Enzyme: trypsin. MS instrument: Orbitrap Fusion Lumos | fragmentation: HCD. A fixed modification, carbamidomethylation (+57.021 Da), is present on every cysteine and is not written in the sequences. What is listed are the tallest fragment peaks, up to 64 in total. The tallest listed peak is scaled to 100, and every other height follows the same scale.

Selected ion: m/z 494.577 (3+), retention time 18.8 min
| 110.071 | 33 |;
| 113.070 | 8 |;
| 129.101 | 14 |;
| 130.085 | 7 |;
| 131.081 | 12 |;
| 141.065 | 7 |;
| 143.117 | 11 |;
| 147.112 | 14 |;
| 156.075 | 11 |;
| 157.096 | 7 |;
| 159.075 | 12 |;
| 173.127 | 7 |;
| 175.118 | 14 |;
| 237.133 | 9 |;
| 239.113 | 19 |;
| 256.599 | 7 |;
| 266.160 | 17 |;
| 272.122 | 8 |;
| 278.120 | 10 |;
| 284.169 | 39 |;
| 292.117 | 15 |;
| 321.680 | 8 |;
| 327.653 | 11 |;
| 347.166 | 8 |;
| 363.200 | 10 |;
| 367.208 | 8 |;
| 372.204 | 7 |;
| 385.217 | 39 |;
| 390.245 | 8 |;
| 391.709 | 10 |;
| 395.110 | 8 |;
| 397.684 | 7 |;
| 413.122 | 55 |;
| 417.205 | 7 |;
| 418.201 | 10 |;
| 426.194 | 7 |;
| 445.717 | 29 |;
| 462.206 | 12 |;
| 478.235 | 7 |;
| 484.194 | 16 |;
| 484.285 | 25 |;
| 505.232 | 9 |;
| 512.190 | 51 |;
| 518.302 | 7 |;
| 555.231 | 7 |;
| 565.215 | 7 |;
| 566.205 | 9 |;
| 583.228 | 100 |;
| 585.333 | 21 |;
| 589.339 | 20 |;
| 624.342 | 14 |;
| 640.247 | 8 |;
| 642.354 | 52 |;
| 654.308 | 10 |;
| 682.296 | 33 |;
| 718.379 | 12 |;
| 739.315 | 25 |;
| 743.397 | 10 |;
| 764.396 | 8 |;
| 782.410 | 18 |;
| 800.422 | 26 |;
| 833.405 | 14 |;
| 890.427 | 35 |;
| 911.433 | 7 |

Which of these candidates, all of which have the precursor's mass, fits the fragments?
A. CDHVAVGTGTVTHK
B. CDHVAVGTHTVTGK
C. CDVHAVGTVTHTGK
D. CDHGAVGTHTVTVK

The answer is A, CDHVAVGTGTVTHK. Matched b and y ions: 17 for A, 13 for B, 12 for C and 3 for D.

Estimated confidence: 99%
Ion assignments: 583.228 b5, 413.122 b3, 642.354 y6, 512.190 b4, 284.169 y2, 385.217 y3, 682.296 b6, 110.071 immonium H, 800.422 y8, 739.315 b7, 484.285 y4, 585.333 y5, 239.113 internal TH, 782.410 y8-H2O, 266.160 y2-H2O, 484.194 a4, 292.117 b5²⁺, 129.101 y1-H2O, 624.342 y6-H2O, 147.112 y1, 131.081 internal GT-CO, 159.075 internal GT, 743.397 y7, 391.709 y8-H2O²⁺, 363.200 y7-H2O²⁺, 237.133 internal HV, 367.208 y3-H2O, 321.680 y6²⁺, 395.110 b3-H2O, 555.231 a5, 141.065 internal GT-H2O, 130.085 y1-NH3, 157.096 internal VG, 256.599 b4²⁺, 372.204 y7²⁺, 565.215 b5-H2O